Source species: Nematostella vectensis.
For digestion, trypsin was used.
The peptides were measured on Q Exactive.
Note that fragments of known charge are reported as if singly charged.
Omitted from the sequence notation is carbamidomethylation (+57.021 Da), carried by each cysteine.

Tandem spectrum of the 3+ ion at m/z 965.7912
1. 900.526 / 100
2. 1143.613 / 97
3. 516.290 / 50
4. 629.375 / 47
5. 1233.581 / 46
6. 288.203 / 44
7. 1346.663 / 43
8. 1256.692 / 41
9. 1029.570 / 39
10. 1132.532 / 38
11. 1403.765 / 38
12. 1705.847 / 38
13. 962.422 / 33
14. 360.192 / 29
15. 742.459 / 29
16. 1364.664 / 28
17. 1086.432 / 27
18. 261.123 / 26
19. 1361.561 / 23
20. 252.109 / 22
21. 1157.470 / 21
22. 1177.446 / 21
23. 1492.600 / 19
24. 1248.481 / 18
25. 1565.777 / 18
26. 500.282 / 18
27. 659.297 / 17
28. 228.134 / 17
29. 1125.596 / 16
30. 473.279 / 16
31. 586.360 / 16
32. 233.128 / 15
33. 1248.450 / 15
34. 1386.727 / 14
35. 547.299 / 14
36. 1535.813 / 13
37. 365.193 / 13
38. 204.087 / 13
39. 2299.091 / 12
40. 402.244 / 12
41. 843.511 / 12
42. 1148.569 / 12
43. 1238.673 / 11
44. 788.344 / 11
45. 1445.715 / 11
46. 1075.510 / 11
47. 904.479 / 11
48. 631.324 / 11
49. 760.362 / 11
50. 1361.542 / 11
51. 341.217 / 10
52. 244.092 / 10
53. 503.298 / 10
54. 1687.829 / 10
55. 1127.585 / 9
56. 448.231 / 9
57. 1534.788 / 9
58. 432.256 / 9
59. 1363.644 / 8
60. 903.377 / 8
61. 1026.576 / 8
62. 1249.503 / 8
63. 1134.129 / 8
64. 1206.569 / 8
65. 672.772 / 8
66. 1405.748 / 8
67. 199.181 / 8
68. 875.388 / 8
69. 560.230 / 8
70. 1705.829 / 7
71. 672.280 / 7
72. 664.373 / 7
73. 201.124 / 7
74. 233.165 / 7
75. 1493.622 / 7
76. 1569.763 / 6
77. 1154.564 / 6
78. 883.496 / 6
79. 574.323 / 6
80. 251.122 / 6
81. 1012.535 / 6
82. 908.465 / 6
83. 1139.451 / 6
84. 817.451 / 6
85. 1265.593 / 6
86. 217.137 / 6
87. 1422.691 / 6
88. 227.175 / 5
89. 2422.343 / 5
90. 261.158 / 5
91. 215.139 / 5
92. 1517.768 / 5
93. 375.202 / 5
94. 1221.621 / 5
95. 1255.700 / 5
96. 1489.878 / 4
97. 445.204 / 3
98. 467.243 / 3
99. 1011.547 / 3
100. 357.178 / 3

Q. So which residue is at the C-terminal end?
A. It is arginine (R).

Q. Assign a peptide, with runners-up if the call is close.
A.
1. DSNKDVEDNCALMFLNEGTLLNNLR | very high

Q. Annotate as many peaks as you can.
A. 199.18 -> int. LL-CO | 215.14 -> int. TL | 227.18 -> int. LL | 228.13 -> int. LN | 233.17 -> int. FL-CO | 244.09 -> int. NE | 261.16 -> int. FL | 288.20 -> y2 | 341.22 -> int. LLN | 357.18 -> int. LNE | 375.20 -> int. FLN | 402.24 -> y3 | 445.20 -> b4 | 516.29 -> y4 | 560.23 -> b5 | 629.38 -> y5 | 659.30 -> b6 | 672.28 -> b12-H2O 2+ | 672.77 -> b12-NH3 2+ | 742.46 -> y6 | 788.34 -> b7 | 843.51 -> y7 | 883.50 -> y8-NH3 | 900.53 -> y8 | 903.38 -> b8 | 1011.55 -> y9-H2O | 1012.54 -> y9-NH3 | 1029.57 -> y9 | 1125.60 -> y10-H2O | 1143.61 -> y10 | 1177.45 -> b10 | 1238.67 -> y11-H2O | 1248.48 -> b11 | 1256.69 -> y11 | 1361.56 -> b12 | 1386.73 -> y12-NH3 | 1403.77 -> y12 | 1492.60 -> b13 | 1517.77 -> y13-NH3 | 1534.79 -> y13

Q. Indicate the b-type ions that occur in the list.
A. b4, b5, b6, b7, b8, b10, b11, b12 and b13.

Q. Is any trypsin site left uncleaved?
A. 1 altogether: after K4.

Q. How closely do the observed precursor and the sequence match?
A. Expected m/z 965.7919; deviation -0.7 ppm.